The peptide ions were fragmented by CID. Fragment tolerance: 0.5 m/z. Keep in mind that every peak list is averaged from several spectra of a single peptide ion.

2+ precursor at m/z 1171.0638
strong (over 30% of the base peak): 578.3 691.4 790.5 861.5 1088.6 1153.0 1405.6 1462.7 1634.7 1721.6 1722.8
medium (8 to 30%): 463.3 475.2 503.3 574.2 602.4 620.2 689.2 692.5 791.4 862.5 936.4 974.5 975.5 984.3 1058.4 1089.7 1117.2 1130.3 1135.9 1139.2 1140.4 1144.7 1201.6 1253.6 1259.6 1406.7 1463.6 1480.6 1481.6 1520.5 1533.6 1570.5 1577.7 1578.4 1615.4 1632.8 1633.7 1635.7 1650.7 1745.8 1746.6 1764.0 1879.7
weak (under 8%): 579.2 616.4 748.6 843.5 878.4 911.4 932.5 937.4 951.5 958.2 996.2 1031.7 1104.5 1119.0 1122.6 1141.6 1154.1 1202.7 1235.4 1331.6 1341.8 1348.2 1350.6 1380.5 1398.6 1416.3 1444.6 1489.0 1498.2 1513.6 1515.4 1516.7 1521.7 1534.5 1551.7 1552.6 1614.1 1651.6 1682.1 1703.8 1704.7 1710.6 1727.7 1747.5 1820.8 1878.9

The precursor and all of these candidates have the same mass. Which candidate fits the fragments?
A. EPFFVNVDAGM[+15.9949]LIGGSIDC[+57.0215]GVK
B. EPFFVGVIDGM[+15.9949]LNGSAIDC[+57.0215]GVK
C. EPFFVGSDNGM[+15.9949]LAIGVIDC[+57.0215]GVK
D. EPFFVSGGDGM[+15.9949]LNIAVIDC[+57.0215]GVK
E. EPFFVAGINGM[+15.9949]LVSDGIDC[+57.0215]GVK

D, which is EPFFVSGGDGM[+15.9949]LNIAVIDC[+57.0215]GVK.

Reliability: 99%
Annotated peaks:
* 463.3 = y4
* 578.3 = y5
* 691.4 = y6
* 790.5 = y7
* 861.5 = y8
* 974.5 = y9
* 1088.6 = y10
* 1201.6 = y11
* 1405.6 = y13
* 1520.5 = y14
* 1577.7 = y15
* 1634.7 = y16
* 1721.6 = y17
* 1820.8 = y18
* 1058.4 = y20++
* 620.2 = b5
* 936.4 = b9
* 1253.6 = b12
* 1480.6 = b14
* 1551.7 = b15
* 1650.7 = b16
* 1764.0 = b17
* 1878.9 = b18
* 843.5 = y8-H2O
* 1331.6 = y12-NH3
* 1703.8 = y17-H2O
* 1704.7 = y17-NH3
* 503.3 = b4-H2O
* 602.4 = b5-H2O
* 689.2 = b6-H2O
* 1122.6 = b11-H2O
* 1235.4 = b12-H2O
* 1350.6 = b13-NH3
* 1462.7 = b14-H2O
* 1533.6 = b15-H2O
* 1632.8 = b16-H2O
* 1745.8 = b17-H2O
* 579.2 = y5 iso1
* 692.5 = y6 iso1
* 791.4 = y7 iso1
* 862.5 = y8 iso1
* 937.4 = b9 iso1
* 1089.7 = y10 iso1
* 1202.7 = y11 iso1
* 1406.7 = y13 iso1
* 1481.6 = b14 iso1
* 1521.7 = y14 iso1
* 1534.5 = b15-H2O iso1
* 1552.6 = b15 iso1
* 1633.7 = b16-H2O iso1
* 1635.7 = y16 iso1
* 1651.6 = b16 iso1